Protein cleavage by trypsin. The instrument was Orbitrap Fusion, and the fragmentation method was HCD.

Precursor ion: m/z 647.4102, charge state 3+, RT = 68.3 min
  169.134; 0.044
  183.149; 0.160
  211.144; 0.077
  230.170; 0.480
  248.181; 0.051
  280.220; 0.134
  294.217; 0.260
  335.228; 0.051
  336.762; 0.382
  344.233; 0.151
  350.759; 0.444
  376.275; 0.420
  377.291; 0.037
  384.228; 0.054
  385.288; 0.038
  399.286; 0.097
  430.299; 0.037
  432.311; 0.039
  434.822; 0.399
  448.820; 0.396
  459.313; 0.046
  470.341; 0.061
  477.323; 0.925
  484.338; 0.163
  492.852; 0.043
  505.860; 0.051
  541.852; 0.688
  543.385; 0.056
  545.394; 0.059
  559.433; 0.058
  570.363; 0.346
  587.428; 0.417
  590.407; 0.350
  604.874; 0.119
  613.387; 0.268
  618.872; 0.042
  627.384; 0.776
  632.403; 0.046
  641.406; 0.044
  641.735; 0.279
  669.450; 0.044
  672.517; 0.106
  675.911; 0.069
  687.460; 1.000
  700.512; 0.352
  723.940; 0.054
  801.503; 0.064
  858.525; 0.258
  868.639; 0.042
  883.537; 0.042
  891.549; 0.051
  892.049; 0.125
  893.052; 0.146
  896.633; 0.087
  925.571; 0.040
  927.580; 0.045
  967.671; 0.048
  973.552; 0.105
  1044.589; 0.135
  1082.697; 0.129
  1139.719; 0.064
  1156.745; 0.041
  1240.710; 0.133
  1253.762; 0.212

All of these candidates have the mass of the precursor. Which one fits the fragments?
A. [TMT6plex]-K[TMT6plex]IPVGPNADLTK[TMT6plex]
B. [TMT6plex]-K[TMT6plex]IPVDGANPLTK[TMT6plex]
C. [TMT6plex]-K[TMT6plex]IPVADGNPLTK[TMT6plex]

Choose C, [TMT6plex]-K[TMT6plex]IPVADGNPLTK[TMT6plex]. The number of matched b and y ions is 13 for A, 20 for B and 26 for C.

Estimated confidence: near certain
Fragment annotation: 183.15 is internal-IP-28; 211.14 is internal-IP; 230.17 is whole tag; 294.22 is b1^2; 335.23 is y4-18^2; 344.23 is y4^2; 350.76 is b2^2; 376.28 is y1; 399.29 is b3^2; 448.82 is b4^2; 459.31 is y2-18; 477.32 is y2; 484.34 is b5^2; 541.85 is b6^2; 559.43 is a1; 570.36 is b7^2; 587.43 is b1; 590.41 is y3; 618.87 is b8-17^2; 627.38 is b8^2; 641.41 is precursor-18^3; 641.74 is precursor-17^3; 669.45 is y4-18; 672.52 is a2; 675.91 is b9^2; 687.46 is y4; 700.51 is b2; 723.94 is b10-17^2; 801.50 is y5; 858.53 is y6; 868.64 is a4; 896.63 is b4; 967.67 is b5; 973.55 is y7; 1044.59 is y8; 1082.70 is b6; 1139.72 is b7; 1240.71 is y10; 1253.76 is b8